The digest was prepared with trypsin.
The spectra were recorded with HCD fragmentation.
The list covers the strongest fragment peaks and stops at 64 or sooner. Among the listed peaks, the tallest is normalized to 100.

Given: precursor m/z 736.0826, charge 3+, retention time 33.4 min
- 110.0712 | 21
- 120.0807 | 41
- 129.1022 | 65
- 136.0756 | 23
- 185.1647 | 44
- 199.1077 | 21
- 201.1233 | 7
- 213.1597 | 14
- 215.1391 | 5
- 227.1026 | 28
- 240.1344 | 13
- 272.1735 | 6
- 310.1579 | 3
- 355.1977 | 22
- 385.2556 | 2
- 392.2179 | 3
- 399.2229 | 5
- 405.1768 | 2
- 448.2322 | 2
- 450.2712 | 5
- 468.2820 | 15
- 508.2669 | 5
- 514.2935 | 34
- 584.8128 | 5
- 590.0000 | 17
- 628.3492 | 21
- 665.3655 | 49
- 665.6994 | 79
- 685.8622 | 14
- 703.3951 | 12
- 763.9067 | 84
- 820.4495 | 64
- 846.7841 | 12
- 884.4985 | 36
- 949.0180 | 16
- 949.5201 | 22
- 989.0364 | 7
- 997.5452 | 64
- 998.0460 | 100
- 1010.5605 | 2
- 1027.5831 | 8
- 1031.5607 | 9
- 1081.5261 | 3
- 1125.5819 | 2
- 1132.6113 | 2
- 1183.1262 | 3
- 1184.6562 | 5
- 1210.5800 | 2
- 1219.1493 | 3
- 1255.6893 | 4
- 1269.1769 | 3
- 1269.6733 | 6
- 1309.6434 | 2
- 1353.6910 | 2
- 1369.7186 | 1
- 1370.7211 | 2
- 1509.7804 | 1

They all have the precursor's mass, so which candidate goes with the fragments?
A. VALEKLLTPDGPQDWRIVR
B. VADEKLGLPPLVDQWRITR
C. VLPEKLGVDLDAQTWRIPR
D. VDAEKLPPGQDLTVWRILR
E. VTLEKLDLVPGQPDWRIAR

Candidate C.

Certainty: confident, 99%
Assigned peaks: a2 at 185.1647, int PE-CO at 199.1077, b2 at 213.1597, int PE at 227.1026, y2 at 272.1735, int PEK at 355.1977, y3 at 385.2556, int LPEK at 468.2820, y8^2+ at 514.2935, y10^2+ at 628.3492, y17^3+ at 665.3655, y17^3+ isotope at 665.6994, y11^2+ at 685.8622, y13^2+ at 763.9067, y14^2+ at 820.4495, y15^2+ at 884.4985, y16^2+ at 949.0180, y16^2+ isotope at 949.5201, y17-NH3^2+ at 989.0364, y17^2+ at 997.5452, y17^2+ isotope at 998.0460, y8-NH3 at 1010.5605, y8 at 1027.5831, y9-NH3 at 1125.5819, y10 at 1255.6893, y11-NH3 at 1353.6910, y11 at 1370.7211, y13-NH3 at 1509.7804